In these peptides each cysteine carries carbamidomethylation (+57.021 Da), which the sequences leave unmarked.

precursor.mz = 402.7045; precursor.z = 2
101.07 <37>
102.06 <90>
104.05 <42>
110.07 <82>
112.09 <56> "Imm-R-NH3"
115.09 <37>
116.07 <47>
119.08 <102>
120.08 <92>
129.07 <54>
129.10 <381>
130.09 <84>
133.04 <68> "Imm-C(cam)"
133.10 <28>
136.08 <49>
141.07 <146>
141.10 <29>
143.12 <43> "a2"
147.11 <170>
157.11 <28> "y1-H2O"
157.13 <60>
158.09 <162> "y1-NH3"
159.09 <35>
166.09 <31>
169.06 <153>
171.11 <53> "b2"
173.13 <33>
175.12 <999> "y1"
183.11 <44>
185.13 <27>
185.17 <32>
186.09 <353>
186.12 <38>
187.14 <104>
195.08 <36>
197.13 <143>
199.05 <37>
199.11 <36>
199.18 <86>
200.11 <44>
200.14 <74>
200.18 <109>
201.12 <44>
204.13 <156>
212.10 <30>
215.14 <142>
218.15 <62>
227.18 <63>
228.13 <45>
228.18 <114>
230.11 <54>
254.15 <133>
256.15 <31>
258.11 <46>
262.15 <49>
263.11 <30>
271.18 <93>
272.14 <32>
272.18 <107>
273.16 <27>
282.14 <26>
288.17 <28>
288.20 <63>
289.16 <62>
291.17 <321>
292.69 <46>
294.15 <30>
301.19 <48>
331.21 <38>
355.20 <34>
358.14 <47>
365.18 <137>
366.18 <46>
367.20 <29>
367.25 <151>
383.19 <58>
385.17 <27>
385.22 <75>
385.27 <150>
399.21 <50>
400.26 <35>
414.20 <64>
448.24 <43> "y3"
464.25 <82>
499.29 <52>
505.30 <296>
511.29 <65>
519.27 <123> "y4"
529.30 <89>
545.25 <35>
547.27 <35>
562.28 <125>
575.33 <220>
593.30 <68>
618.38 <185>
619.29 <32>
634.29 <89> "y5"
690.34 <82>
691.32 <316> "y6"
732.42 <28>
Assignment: IGDALCR (prob. 90%) or IGDACLR (prob. 5%)
The order of two neighbouring residues is in doubt.
Mods: only the fixed ones | Molecular formula: C32H57N11O11S | Calculated monoisotopic mass: 803.3960 Da | Mass error: -1.9 ppm | Intensity explained: 22% | Observed mass: 803.394 Da | Residues the ladder does not order: L5-C6

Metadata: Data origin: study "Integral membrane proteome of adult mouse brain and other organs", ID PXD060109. The material is from Mus musculus. The protease used was trypsin.